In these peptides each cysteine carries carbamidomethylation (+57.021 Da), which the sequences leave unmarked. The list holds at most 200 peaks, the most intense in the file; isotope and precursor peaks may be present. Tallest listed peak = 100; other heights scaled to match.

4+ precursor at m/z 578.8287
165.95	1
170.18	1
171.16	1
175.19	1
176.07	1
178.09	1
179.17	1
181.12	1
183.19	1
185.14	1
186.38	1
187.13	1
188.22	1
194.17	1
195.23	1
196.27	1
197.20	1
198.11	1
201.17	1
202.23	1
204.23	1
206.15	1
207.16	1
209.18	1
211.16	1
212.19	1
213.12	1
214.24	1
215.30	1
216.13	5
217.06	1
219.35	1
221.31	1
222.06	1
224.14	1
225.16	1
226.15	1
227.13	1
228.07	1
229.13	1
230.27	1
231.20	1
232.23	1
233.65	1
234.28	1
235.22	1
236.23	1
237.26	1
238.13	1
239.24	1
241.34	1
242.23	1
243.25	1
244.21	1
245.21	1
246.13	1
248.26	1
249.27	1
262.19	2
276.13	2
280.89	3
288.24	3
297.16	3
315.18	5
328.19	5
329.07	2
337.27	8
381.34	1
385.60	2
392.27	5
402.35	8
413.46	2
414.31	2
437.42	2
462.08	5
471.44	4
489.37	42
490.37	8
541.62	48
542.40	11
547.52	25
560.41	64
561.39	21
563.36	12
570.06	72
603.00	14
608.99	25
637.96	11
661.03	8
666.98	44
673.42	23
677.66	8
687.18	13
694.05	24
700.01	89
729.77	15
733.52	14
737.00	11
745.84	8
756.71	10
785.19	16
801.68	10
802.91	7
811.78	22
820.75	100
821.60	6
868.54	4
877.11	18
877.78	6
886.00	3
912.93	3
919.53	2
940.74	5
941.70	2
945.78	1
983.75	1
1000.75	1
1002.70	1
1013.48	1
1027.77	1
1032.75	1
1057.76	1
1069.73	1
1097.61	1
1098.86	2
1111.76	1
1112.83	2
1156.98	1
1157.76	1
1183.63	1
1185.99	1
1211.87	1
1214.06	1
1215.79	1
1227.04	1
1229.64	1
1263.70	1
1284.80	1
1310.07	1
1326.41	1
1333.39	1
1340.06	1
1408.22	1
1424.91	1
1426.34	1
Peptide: NTVVKVEGISKEQVGALASNIR (confidence 0.99)
PTMs: none | Molecular formula: C99H174N30O33 | Explained intensity: 64% | Backbone bonds with an ion: 13 of 21 | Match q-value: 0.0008 | Protein match: Large ribosomal subunit protein uL6 (rplF, A6QJ77) | Organism: Staphylococcus aureus | Observed mass: 2311.286 Da | Stretches of unproven order: V6-I9, S10-V14, I21-R22
Explained peaks: 216.13 b2 | 280.89 y5++ | 288.24 y2 | 297.16 b3-H2O | 315.18 b3 | 337.27 y6++ | 402.35 y3 | 414.31 b4 | 489.37 y4 | 490.37 y4 iso1 | 547.52 b16+++ | 560.41 y5 | 561.39 y5 iso1 | 608.99 b18+++ | 637.96 b19+++ | 666.98 y19+++ | 673.42 y6 | 687.18 y13++ | 700.01 y20+++ | 733.52 y21+++ | 756.71 b14++ | 785.19 b15++ | 801.68 y8 | 811.78 b16-H2O++ | 820.75 b16++ | 877.11 b17++ or y17-H2O++ | 886.00 y17++ | 912.93 b18++ | 940.74 b9 | 941.70 b9 iso1

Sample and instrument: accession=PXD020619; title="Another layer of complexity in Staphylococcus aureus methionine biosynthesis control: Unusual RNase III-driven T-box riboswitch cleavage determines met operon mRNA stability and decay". Sample species: Staphylococcus aureus subsp. aureus str. Newman. Recorded for this sample: strain: Newman; material: cells; medium: chemically defined medium without methionine; treatment: methionine addition after methionine deprivation; dose: 10 mM methionine. Digestion was done with trypsin. Fragment tolerance: 0.5 m/z.